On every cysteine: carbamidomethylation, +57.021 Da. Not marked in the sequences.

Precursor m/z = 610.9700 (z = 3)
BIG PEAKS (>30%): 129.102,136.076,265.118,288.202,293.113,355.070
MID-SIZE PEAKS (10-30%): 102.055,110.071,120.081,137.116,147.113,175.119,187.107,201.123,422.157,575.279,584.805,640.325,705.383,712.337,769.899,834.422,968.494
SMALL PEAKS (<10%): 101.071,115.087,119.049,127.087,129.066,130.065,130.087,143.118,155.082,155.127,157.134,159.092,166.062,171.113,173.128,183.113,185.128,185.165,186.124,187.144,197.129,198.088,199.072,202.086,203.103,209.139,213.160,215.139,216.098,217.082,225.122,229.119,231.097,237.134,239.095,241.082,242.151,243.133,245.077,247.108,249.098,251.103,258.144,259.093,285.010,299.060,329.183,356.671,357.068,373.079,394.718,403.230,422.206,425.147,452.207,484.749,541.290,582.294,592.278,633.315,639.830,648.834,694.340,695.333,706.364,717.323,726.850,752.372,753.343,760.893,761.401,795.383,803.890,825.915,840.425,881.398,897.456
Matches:
* YEELQSLAGKHGDDLR (0.90)
Elemental formula: C78H123N23O28
Theoretical neutral mass: 1829.8908 Da
Precursor mass error: -1.4 ppm
Explained intensity: 66%
Ion assignments: imm(Y) at 136.076; y2 at 288.202; a2 at 265.118; b2 at 293.113; imm(H) at 110.071; y14^2 at 769.899; y1 at 175.119; y6 at 712.337; internal SL at 201.123; y11^2 at 584.805; y13^2 at 705.383; y5 at 575.279; y12-17^2 at 640.325; y15^2 at 834.422; imm(E) at 102.055; b3 at 422.157; y9 at 968.494; internal EL-28 at 215.139; internal SL-28 at 173.128; y8 at 897.456; y14-18^2 13C at 761.401; internal LA at 185.128; imm(Q) at 101.071; y12^2 at 648.834; y12-18^2 at 639.830; y6^2 at 356.671; y3 at 403.230; internal EE at 259.093; internal LQ at 242.151; y9^2 at 484.749; internal LQS at 329.183; internal DL at 229.119; internal QS-18 at 198.088; y14-18^2 at 760.893; internal GK at 186.124; internal EL-18 at 225.122; internal LA-28 at 157.134; internal AG at 129.066; y7 at 840.425; y15-17^2 at 825.915; y10^2 at 541.290; internal EL at 243.133; internal QS at 216.098; internal EE-28 at 231.097; internal SL-18 at 183.113; internal EE-18 at 241.082

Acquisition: The specimen is from Homo sapiens. Sample details: material: prostate tissue, FFPE radical prostatectomy; method: Super-SILAC spike-in standard, Q Exactive; extract: whole cell protein extract, FASP digest, SAX fractionation. Enzyme used for proteolysis: trypsin. Fragmentation was carried out by HCD.